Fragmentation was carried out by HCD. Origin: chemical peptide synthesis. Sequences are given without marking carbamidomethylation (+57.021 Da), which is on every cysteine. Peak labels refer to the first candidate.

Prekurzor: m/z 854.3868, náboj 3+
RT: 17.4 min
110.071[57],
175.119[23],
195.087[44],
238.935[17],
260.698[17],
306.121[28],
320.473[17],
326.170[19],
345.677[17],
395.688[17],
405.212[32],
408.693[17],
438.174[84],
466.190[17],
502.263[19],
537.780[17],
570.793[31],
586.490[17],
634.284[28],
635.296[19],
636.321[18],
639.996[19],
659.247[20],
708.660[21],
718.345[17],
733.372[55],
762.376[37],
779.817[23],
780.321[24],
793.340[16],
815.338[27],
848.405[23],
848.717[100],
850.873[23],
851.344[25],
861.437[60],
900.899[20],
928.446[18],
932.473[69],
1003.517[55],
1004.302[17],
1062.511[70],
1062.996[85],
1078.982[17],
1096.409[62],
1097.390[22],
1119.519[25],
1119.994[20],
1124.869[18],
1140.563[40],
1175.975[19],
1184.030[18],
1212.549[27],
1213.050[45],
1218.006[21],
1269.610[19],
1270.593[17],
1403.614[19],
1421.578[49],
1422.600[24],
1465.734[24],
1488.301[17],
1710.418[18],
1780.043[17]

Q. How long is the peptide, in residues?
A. Number of residues: 23.

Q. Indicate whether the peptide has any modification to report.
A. Modifications to report: none.

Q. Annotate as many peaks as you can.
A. 175.119 (y(1)), 405.212 (y(3)), 634.284 (y(5)), 762.376 (y(6)), 861.437 (y(7)), 932.473 (y(8)), 1003.517 (y(9)), 502.263 (y(9) 2+), 1140.563 (y(10)), 570.793 (y(10) 2+), 1269.610 (y(11)), 1465.734 (y(13)), 733.372 (y(13) 2+), 848.405 (y(15) 2+), 928.446 (y(16) 2+), 1062.511 (y(19) 2+), 1119.519 (y(20) 2+), 1184.030 (y(21) 2+), 1212.549 (y(22) 2+), 195.087 (b(2)), 438.174 (b(4)), 1096.409 (b(10)), 1421.578 (b(13)), 779.817 (b(14) 2+), 815.338 (b(15) 2+), 850.873 (b(16) 2+), 1078.982 (b(20) 2+), 306.121 (b(3)-H2O), 848.717 (precursor-NH3 3+), 326.170 (internal EPV), 659.247 (internal PGNCTE), 110.071 (imm(H)), 780.321 (b(14) 2+ isotope), 1213.050 (y(22) 2+ isotope)

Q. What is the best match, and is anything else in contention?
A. HGENPGNCTEPVEHAAVKNDTER
Match probability: 99%
Next best: none in contention

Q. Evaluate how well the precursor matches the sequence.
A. The calculated m/z comes out at 854.3860, for an error of +1.0 ppm.